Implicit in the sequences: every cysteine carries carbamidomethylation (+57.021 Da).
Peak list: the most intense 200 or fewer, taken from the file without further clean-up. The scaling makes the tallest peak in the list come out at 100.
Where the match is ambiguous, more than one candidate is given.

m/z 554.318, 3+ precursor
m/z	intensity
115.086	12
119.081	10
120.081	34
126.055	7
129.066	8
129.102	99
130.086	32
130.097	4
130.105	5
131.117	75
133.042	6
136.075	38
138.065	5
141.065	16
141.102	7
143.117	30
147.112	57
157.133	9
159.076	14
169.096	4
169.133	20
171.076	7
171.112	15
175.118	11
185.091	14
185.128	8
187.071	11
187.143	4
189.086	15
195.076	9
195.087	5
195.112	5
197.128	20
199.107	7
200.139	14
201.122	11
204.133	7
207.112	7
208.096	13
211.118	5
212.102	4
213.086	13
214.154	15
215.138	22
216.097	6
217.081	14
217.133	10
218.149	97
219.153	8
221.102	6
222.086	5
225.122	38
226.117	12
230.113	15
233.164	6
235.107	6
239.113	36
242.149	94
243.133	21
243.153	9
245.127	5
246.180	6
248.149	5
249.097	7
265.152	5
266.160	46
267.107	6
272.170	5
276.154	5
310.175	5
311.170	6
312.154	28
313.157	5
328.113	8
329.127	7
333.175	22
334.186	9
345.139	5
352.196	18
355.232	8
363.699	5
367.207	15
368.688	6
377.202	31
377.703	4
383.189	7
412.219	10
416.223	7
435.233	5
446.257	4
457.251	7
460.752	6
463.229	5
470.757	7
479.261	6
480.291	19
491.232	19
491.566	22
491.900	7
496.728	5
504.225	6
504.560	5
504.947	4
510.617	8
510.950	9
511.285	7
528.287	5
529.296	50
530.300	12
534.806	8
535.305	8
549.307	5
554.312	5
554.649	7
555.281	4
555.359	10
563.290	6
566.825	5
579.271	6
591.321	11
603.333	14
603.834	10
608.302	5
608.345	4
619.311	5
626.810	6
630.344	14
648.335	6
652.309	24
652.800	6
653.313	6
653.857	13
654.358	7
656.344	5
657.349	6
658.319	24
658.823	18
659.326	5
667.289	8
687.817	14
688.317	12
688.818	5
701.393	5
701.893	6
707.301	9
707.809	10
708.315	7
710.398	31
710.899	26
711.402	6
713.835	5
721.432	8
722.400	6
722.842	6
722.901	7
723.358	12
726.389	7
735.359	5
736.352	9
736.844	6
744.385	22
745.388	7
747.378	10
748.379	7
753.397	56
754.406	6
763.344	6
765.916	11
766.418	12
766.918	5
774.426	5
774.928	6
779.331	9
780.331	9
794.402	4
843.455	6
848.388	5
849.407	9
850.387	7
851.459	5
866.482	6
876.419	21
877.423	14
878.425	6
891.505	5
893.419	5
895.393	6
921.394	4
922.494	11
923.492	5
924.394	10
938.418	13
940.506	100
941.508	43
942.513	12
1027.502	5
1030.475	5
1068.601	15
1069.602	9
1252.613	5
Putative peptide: LQLTHKPVNTPVDAK
Posterior probability: 0.99
Modified residues: none
Matched intensity: 44%
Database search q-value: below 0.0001
Protein: Epithelial cell adhesion molecule (EPCAM, A0A671V6T6)
Taxon: Sparus aurata
Labelled peaks: 147.11 -> y1 +K, 218.15 -> y2 +A, 333.18 -> y3 +D, 529.30 -> y5 +PV, 265.15 -> y5(2+), 630.34 -> y6 +T, 744.39 -> y7 +N, 843.46 -> y8 +V, 940.51 -> y9 +P, 470.76 -> y9(2+), 1068.60 -> y10 +K, 534.81 -> y10(2+), 603.33 -> y11(2+) +H, 653.86 -> y12(2+) +T, 710.40 -> y13(2+) +L, 774.43 -> y14(2+) +Q, 242.15 -> b2 +LQ, 355.23 -> b3 +L, 721.43 -> b6 +THK, 566.83 -> b10(2+), 722.40 -> b13(2+) +PVD, 129.10 -> y1-H2O, 130.09 -> y1-NH3, 200.14 -> y2-H2O, 201.12 -> y2-NH3, 922.49 -> y9-H2O, 701.39 -> y13-H2O(2+), 765.92 -> y14-NH3(2+), 225.12 -> b2-NH3, 214.15 -> a2, 554.31 -> prec(3+), 311.17 -> int(PVN), 312.15 -> int(PVD), 334.19 -> int(LTH-H2O), 352.20 -> int(LTH), 367.21 -> int(THK), 383.19 -> int(PVDA), 412.22 -> int(PVNT), 480.29 -> int(LTHK), 130.11 -> y1-H2O M+1, 219.15 -> y2 M+1, 243.15 -> b2 M+1, 313.16 -> int(PVD) M+1, 530.30 -> y5 M+1, 535.31 -> y10(2+) M+1, 554.65 -> prec(3+) M+1, 603.83 -> y11(2+) M+1, 654.36 -> y12(2+) M+1, 701.89 -> y13-H2O(2+) M+1, 710.90 -> y13(2+) M+1, 711.40 -> y13(2+) M+2, 722.90 -> b13(2+) M+1, 745.39 -> y7 M+1, 766.42 -> y14-NH3(2+) M+1, 766.92 -> y14-NH3(2+) M+2, 774.93 -> y14(2+) M+1, 923.49 -> y9-H2O M+1, 941.51 -> y9 M+1, 942.51 -> y9 M+2, 1069.60 -> y10 M+1

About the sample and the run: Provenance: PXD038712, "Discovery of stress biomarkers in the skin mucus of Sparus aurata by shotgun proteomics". The sample was obtained from Sparus aurata. Proteolytic enzyme: trypsin. Instrument of acquisition: Q Exactive.